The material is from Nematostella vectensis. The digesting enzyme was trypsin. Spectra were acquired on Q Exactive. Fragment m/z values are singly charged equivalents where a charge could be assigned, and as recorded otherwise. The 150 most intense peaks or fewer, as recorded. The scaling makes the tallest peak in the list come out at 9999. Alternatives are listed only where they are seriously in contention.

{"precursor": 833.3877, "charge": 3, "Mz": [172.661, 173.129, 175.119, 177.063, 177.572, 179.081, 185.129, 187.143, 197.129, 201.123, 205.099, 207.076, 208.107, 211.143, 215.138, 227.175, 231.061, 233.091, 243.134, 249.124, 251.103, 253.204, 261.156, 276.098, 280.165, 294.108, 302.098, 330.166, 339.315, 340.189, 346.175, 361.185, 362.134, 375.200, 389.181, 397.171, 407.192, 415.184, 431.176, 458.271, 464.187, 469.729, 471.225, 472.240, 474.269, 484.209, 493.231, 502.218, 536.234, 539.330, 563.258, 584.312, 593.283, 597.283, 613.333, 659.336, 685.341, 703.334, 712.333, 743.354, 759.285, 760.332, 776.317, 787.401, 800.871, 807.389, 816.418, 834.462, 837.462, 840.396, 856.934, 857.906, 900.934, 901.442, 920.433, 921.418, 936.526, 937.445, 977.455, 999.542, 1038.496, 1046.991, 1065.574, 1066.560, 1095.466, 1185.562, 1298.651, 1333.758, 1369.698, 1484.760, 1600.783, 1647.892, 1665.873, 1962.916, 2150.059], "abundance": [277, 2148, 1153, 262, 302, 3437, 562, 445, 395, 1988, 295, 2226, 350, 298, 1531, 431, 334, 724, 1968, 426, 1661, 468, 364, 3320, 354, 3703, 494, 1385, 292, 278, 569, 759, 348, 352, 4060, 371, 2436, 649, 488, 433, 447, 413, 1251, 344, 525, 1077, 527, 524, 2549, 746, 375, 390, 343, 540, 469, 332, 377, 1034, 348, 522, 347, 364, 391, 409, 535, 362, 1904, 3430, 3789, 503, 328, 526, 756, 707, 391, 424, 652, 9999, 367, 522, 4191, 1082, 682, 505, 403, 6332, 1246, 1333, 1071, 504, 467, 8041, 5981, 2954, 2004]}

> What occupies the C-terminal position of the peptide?
Lysine, i.e. K.

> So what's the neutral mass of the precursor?
A neutral mass of 2497.141 Da follows from (m/z − 1.00728) × 3.

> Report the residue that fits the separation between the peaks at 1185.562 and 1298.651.
The gap amounts to 113.089; the matching residue is leucine or isoleucine (L/I) at residue mass 113.084.

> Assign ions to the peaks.
mz,ion
937.445,y8+
1185.562,y10+
1038.496,y9+
389.181,b3-H2O+
294.108,b2+
179.081,a1+
276.098,b2-H2O+
1962.916,y17+
536.234,b4+
407.192,b3+
207.076,b1+
173.129,internal SL-CO
201.123,internal SL
243.134,internal LE
251.103,internal YS
215.138,internal LE-CO
330.166,internal SLE
1298.651,y11+
1369.698,y12+
703.334,y6+
233.091,internal YS-H2O
415.184,internal LDDA
346.175,internal FTP
185.129,internal AI
493.231,internal SLEY
474.269,y4+
840.396,y7+
302.098,internal DDA
431.176,internal SLDD
464.187,internal PHND
249.124,internal FT
920.433,y8-NH3+
685.341,y12++
563.258,internal PHNDV
261.156,y2+
375.200,y3+
593.283,y10++
231.061,internal DD

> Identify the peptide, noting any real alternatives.
[+43.0058]-YSLEYSLDDAIFTPHNDVNNK (0.90)

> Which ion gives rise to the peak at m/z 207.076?
The m/z 207.076 peak is b1+, meaning the first residue (Y), charge 1+.

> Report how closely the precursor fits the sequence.
Referenced to the computed m/z of 833.3872, the error is +0.6 ppm.

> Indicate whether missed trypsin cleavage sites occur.
None.

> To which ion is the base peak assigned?
At m/z 937.445: y8+, corresponding to the last 8 residues (PHNDVNNK), charge 1+.